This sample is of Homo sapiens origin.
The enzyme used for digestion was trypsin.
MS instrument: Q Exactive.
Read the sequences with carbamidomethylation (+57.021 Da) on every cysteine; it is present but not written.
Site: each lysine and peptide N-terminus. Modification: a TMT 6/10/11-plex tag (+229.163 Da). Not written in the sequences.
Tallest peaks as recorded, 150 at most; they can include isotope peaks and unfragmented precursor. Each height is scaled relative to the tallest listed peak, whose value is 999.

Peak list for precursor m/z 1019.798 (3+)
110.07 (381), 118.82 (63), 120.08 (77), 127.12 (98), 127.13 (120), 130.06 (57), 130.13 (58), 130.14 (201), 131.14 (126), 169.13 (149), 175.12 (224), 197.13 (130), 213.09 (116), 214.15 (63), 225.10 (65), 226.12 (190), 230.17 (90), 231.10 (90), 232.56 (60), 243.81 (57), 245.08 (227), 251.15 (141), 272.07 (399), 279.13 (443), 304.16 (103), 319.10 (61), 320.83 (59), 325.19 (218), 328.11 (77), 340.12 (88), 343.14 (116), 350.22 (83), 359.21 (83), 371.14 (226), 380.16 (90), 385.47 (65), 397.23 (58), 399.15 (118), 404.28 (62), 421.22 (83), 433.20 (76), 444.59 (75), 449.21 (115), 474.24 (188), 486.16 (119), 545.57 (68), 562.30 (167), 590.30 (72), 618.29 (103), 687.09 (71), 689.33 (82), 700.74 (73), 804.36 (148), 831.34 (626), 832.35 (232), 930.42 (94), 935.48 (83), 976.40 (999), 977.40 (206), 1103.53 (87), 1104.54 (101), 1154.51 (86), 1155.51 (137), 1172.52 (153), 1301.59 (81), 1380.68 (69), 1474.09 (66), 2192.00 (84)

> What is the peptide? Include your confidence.
#1 EDGSADGDPVQIDFIDSHVPGEDEER: 99%

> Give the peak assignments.
imm. H at 110.07 | imm. F at 120.08 | tag reporter at 127.12 | tag reporter at 127.13 | tag reporter at 130.13 | tag reporter at 130.14 | tag reporter at 131.14 | y1 at 175.12 | cleaved tag at 230.17 | y2 at 304.16 | internal PVQ at 325.19 | internal DSH at 340.12 | b1 at 359.21 | internal PGED at 399.15 | internal SHVP at 421.22 | y3 at 433.20 | b2 at 474.24 | b4 at 618.29 | b5 at 689.33 | b6 at 804.36 | y7 at 831.34 | y7 M+1 at 832.35 | y8 at 930.42 | b8 at 976.40 | b8 M+1 at 977.40 | y10 at 1154.51 | b10 at 1172.52